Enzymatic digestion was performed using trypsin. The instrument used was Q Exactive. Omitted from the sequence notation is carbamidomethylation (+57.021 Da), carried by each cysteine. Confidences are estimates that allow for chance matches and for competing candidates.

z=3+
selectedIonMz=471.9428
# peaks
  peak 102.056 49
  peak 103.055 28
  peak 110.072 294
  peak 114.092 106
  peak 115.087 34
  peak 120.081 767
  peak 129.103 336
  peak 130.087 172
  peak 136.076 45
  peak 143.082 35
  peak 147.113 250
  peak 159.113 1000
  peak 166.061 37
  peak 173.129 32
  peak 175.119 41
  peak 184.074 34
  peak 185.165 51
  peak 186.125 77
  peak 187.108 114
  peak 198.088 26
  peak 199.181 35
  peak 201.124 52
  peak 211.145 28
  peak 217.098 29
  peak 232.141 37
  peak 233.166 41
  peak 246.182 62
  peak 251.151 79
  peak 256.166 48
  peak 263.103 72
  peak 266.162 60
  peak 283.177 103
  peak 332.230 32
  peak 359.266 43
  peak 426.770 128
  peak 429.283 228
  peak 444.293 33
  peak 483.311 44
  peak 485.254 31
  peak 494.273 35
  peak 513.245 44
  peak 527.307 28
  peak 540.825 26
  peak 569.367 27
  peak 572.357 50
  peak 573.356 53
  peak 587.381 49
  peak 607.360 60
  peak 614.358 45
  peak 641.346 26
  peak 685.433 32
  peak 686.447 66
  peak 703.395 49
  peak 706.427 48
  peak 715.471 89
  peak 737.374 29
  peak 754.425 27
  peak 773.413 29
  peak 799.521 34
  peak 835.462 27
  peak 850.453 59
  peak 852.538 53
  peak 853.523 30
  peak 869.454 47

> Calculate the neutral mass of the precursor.
With 1.00728 as the proton mass, (m/z − 1.00728) × 3 = 1412.807 Da.

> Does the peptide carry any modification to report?
No, there is none to report.

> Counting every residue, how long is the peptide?
12 residues long.

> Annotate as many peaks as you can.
{"immonium H": 110.072, "immonium F": 120.081, "y1-H2O": 129.103, "y1-NH3": 130.087, "y1": 147.113, "a2": 159.113, "b2": 187.108, "y2": 246.182, "IH internal": 251.151, "FD internal": 263.103, "HK internal": 266.162, "y3": 359.266, "y7++": 426.770, "y8++": 483.311, "DIHK internal": 494.273, "FDIH internal": 513.245, "y9++": 540.825, "y5-H2O": 569.367, "y5": 587.381, "y10++": 614.358, "y6": 715.471, "y7": 852.538}

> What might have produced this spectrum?
SVFDIHKLDLVK [secure]